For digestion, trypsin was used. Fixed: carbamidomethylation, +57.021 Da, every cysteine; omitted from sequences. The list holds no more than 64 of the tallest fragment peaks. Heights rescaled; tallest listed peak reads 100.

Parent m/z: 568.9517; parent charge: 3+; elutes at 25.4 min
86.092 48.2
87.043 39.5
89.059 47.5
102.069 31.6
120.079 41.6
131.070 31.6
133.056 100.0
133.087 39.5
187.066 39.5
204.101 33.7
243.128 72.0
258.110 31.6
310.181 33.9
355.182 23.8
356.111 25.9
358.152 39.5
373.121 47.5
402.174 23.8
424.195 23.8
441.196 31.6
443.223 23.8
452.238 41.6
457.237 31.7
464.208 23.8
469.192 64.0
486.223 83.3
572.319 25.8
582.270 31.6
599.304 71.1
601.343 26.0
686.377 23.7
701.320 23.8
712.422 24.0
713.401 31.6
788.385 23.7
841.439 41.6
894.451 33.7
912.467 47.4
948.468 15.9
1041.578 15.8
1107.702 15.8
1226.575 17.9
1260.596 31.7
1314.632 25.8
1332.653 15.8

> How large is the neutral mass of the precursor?
From (m/z − 1.00728) × 3 we get 1703.833 Da.

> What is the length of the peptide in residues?
The peptide is 16 residues long.

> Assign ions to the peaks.
133.056 is y1 +N; 204.101 is y2 +A; 373.121 is b3 +QDE; 486.223 is b4 +L; 599.304 is b5 +L; 841.439 is b7 +LE; 912.467 is b8 +A; 1260.596 is b11 +FNS; 187.066 is y2-NH3; 258.110 is y3-NH3; 356.111 is b3-NH3; 469.192 is b4-NH3; 582.270 is b5-NH3; 894.451 is b8-H2O; 1314.632 is b12-NH3; 120.079 is immonium F

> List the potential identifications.
QDELLLEAFNSAVAAN [0.99]

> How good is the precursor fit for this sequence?
Taking 568.9528 as the calculated m/z, the error equals -2.0 ppm.